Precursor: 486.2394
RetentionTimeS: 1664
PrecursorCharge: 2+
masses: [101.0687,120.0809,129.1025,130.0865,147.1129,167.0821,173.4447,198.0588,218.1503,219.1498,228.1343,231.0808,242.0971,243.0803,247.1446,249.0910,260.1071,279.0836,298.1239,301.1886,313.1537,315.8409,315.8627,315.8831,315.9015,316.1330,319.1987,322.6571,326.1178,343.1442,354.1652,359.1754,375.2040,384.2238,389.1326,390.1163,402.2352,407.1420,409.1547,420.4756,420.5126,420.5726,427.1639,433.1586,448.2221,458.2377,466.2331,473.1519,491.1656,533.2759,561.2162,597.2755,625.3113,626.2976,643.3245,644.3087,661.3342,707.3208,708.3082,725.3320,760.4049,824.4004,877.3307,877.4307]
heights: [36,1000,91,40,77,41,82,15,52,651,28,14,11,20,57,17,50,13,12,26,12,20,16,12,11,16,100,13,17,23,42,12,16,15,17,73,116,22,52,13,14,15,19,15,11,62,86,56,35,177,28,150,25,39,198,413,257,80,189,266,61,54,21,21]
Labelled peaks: 147.1129 (y1), 218.1503 (y2), 319.1987 (y3), 466.2331 (y4), 597.2755 (y5), 725.3320 (y6), 824.4004 (y7), 247.1446 (b2), 375.2040 (b3), 129.1025 (y1-H2O), 130.0865 (y1-NH3), 301.1886 (y3-H2O), 402.2352 (y4-CH4SO), 448.2221 (y4-H2O), 533.2759 (y5-CH4SO), 661.3342 (y6-CH4SO), 707.3208 (y6-H2O), 708.3082 (y6-NH3), 354.1652 (y6-H2O 2+), 760.4049 (y7-CH4SO), 219.1498 (a2), 228.1343 (int VQ), 231.0808 (int M(ox)T-H2O), 249.0910 (int M(ox)T), 260.1071 (int QM), 279.0836 (int MM(ox)), 359.1754 (int VQM), 407.1420 (int QMM(ox)), 120.0809 (Imm-F)
Likeliest peptide: FVQMM(ox)TAK
Chance of being right: 0.99
PTMs: oxidation on M5 | Theoretical neutral mass: 970.4616 Da | Mass error: +2.7 ppm | Share of listed intensity explained: 72% | Bond coverage: 7 of 7 | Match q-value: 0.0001 | Protein: Calmodulin-1 (CALM1, P0DP23) | Protein positions: 142-149 | Species: Homo sapiens

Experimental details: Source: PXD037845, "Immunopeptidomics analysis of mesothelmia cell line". This one is from Homo sapiens. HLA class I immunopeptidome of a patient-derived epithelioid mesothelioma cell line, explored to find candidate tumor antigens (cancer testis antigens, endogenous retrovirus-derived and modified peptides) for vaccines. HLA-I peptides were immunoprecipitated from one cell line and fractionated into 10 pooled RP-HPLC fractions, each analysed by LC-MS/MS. Enzyme field: none; sample not digested. Acquired on Orbitrap Fusion.